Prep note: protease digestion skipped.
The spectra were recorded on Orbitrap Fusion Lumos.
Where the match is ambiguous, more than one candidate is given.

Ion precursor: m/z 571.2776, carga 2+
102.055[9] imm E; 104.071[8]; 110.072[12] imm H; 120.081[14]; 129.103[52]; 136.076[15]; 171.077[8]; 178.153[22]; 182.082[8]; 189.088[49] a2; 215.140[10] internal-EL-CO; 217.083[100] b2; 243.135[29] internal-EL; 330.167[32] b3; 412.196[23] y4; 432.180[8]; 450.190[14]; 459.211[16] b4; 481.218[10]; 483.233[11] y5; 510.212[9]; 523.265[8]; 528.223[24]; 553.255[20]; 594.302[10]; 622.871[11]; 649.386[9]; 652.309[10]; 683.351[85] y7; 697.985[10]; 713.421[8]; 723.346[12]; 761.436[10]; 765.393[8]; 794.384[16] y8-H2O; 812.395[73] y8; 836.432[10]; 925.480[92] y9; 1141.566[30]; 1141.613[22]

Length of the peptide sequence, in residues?
11 amino acid residues.

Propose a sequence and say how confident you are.
SELELSAHNAA
Confidence: 99%

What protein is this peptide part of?
Amyloid beta precursor protein binding family B member 1 (APBB1, O00213), residues 118 to 128.

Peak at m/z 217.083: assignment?
That peak, m/z 217.083, is b2: the first 2 residues (SE), charge 1+.

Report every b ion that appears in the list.
b2, b3 and b4.